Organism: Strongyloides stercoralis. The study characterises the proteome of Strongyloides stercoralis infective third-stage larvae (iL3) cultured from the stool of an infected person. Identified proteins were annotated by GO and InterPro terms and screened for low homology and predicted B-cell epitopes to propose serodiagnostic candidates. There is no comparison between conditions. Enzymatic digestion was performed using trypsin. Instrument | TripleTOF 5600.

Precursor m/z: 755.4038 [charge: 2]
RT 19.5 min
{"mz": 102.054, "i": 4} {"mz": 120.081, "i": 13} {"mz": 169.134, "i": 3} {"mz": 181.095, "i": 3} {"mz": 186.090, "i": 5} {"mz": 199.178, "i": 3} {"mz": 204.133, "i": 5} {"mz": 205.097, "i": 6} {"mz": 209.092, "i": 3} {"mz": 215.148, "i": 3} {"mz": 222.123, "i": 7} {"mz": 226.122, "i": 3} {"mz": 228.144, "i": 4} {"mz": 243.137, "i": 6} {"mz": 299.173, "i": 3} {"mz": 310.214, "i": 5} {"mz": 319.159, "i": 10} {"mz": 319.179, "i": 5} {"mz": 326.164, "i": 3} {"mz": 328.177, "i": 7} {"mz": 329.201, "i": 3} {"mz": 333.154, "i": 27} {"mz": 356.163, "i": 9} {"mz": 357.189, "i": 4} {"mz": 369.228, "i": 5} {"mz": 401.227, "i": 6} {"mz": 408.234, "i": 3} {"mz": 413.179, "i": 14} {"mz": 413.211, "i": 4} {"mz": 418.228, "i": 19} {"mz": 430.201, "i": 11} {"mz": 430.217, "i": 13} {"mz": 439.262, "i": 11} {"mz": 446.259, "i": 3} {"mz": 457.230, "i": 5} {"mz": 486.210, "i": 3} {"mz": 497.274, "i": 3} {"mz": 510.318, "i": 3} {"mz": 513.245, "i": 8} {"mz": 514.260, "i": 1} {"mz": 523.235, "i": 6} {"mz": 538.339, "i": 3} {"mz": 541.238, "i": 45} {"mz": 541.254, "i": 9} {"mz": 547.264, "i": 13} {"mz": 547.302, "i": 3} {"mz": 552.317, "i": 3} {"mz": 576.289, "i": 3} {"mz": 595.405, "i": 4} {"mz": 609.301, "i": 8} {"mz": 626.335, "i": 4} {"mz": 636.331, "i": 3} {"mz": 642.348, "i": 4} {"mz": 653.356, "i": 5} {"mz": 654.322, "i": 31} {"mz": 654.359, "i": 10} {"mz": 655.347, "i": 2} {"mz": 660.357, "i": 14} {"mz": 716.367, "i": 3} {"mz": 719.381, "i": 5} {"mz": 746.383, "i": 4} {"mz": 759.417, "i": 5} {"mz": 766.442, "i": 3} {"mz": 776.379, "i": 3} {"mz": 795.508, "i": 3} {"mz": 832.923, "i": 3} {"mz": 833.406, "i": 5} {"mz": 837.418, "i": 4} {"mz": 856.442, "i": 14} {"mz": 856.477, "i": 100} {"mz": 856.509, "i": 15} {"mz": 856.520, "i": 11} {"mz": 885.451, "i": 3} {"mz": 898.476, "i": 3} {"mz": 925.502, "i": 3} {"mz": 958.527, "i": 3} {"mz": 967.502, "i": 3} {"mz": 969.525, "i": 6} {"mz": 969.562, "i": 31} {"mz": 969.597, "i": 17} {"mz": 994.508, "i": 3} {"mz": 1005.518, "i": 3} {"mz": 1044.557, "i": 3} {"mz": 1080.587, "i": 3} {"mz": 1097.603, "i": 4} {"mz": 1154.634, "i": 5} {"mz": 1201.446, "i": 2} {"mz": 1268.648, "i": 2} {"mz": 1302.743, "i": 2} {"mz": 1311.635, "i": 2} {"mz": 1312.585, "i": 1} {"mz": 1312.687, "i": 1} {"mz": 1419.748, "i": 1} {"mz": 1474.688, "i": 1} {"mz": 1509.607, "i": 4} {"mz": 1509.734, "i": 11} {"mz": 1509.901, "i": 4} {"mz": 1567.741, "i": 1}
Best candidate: [-17.0265]-QPFGQLPVLEVDGK
Est. probability: 0.99
PTMs: cyclisation to pyroglutamate on the N-terminus; Formula: C70H108N16O21; Calculated mass: 1508.7875 Da; Intensity explained: 55%; Cleavages seen: 11 of 13; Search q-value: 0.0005; Protein: Glutathione transferase (A0A0K0DY27); Residues: 49-62; Protein's organism: Strongyloides stercoralis; Precursor neutral mass: 1508.793 Da
Fragment matches: 102.054 -> imm(E) | 120.081 -> imm(F) | 181.095 -> a2 | 204.133 -> y2 | 205.097 -> internal FG | 209.092 -> b2 | 319.159 -> y3 | 333.154 -> internal FGQ | 356.163 -> b3 | 413.179 -> b4 | 418.228 -> y4 | 457.230 -> internal LEVD | 513.245 -> a5 | 523.235 -> b5-H2O | 541.238 -> b5 | 547.264 -> y5 | 642.348 -> y6-H2O | 654.322 -> b6 | 660.357 -> y6 | 746.383 -> p-H2O++ | 759.417 -> y7 | 833.406 -> b8-NH3 | 856.477 -> y8 | 969.562 -> y9 | 1080.587 -> y10-NH3 | 1097.603 -> y10 | 1154.634 -> y11